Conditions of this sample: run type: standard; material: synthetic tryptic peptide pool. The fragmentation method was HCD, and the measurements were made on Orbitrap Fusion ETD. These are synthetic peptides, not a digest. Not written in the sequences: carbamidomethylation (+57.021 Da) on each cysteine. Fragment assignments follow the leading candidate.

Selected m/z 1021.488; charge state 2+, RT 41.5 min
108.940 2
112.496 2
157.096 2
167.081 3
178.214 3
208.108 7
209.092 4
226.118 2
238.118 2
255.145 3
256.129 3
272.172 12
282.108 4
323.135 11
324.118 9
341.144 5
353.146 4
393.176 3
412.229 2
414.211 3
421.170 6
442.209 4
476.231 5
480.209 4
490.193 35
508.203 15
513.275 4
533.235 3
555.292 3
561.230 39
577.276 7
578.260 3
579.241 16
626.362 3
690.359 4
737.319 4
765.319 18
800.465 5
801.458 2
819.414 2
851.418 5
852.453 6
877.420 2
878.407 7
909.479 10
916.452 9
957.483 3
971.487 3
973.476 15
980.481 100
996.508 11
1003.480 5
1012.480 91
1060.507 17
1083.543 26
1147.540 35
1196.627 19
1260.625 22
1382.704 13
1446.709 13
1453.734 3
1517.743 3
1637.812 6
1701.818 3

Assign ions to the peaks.
y2 +PR = 272.172; y4 +GM[+15.9949] = 476.231; y5 +T = 577.276; y6 +L = 690.359; y8 +PE = 916.452; y9 +G = 973.476; y10 +S = 1060.507; y11 +S = 1147.540; y12 +L = 1260.625; y13 +W = 1446.709; y14 +A = 1517.743; y16 +PS = 1701.818; y16^2+ = 851.418; b2 +QP = 226.118; b3 +D = 341.144; y2-NH3 = 255.145; y4-CH4SO = 412.229; y5-CH4SO = 513.275; y6-CH4SO = 626.362; y8-CH4SO = 852.453; y9-CH4SO = 909.479; y10-CH4SO = 996.508; y11-CH4SO = 1083.543; y12-CH4SO = 1196.627; y13-CH4SO = 1382.704; y14-CH4SO = 1453.734; y16-CH4SO = 1637.812; y16-CH4SO^2+ = 819.414; b2-H2O = 208.108; b2-NH3 = 209.092; b3-H2O = 323.135; b3-NH3 = 324.118; b4-NH3 = 421.170; b5-NH3 = 508.203; b6-H2O = 578.260; b6-NH3 = 579.241; b7-NH3 = 765.319; b8-H2O = 877.420; b8-NH3 = 878.407; precursor-H2O^2+ = 1012.480; int(PSA-H2O) = 238.118; int(PSA) = 256.129; int(PSAW) = 442.209; int(PSAWL) = 555.292

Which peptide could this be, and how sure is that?
QPDPSAWLSSGPELTGM[+15.9949]PR (confidence 99%)

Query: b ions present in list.
b2 and b3.

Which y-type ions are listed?
y2, y4, y5, y6, y8, y9, y10, y11, y12, y13, y14 and y16.

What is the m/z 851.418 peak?
m/z 851.418 is assigned as y16^2+, that is, the last 16 residues (PSAWLSSGPELTGMPR), charge 2+.